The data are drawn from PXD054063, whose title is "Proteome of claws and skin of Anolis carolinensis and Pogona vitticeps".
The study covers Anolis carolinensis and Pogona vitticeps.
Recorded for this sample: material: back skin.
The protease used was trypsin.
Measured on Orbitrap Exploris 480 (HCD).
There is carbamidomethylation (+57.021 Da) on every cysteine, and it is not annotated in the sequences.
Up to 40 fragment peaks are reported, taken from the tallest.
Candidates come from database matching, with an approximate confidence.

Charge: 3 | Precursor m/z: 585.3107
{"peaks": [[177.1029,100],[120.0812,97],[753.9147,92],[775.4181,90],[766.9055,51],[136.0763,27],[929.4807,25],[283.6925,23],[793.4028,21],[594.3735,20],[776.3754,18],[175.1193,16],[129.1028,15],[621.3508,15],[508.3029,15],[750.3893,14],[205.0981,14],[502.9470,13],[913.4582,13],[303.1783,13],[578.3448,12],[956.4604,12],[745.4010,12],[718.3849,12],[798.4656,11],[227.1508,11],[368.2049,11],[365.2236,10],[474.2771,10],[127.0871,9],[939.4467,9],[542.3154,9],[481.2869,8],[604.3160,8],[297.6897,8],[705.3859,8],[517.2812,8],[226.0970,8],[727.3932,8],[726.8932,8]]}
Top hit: GFPNRILYGDFK(carb)QR
Certainty: 90%
Not ruled out: none
PTMs: carbamylation on K12
Calculated mass: 1752.9060 Da
Bonds covered: 8 of 13
Neutral mass: 1752.910 Da
Order not shown by the fragments: G1-F2, N4-L7, G9-D10
Peak annotations:
Imm-F 120.0812
Imm-Y 136.0763
y1 175.1193
a2 177.1029
b2 205.0981
y2 303.1783
int. PNR 368.2049
y3 474.2771
int. PNRI 481.2869
y12^3 517.2812
int. PNRIL 594.3735
y4-NH3 604.3160
y4 621.3508
y11-NH3^2 718.3849
y11^2 726.8932
y11^2 iso1 727.3932
y12-NH3^2 766.9055
y12^2 775.4181
y6-NH3 776.3754
y6 793.4028
b7 798.4656
y7-NH3 939.4467
y7 956.4604